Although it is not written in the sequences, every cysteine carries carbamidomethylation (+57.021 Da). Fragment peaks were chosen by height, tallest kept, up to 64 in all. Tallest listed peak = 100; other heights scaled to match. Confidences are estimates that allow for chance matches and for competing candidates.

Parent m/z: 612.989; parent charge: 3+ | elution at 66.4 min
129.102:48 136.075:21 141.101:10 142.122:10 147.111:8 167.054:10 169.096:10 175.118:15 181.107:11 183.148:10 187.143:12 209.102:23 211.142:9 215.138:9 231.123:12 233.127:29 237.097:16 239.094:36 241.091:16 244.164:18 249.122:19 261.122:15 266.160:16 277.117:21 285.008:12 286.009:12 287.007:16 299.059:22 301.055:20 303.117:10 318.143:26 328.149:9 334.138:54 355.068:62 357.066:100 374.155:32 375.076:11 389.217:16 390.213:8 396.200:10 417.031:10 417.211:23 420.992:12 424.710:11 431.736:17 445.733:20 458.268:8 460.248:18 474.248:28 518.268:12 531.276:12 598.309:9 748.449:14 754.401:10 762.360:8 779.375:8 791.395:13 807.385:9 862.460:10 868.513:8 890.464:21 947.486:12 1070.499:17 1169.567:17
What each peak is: 175.12 y1 +R; 390.21 y3 +SQ; 518.27 y4 +Q; 779.38 y6 +NF; 1070.50 y8 +YQ; 1169.57 y9 +V; 754.40 y12^2 +PLK; 215.14 b2 +IT; 187.14 a2; 136.08 immonium Y
Top hit: ITDPLKVYQNFQSQR
Confidence: good
Alternatives: none close
PTMs: none; Molecular formula: C82H129N23O25; Share of listed intensity explained: 11%; Bond coverage: 8 of 14; Protein's organism: Nitrospira moscoviensis; Neutral mass: 1835.945 Da; Residues the ladder does not order: I1-T2, P4-K6, Y8-Q9, N10-F11, S13-Q14

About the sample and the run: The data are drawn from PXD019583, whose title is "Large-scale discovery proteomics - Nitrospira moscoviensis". The analysed material came from Nitrospira moscoviensis. Sample details: run type: fraction series; strain: M-1; genome: NZ_CP011801.1; material: cells; medium: NOB mineral salts medium with nitrite; setting: membrane bioreactor, steady state; extract: soluble protein fraction, high pH reversed-phase fractionated; fraction: high pH fraction 6. Digestion: trypsin. Note that the instrument was Q Exactive.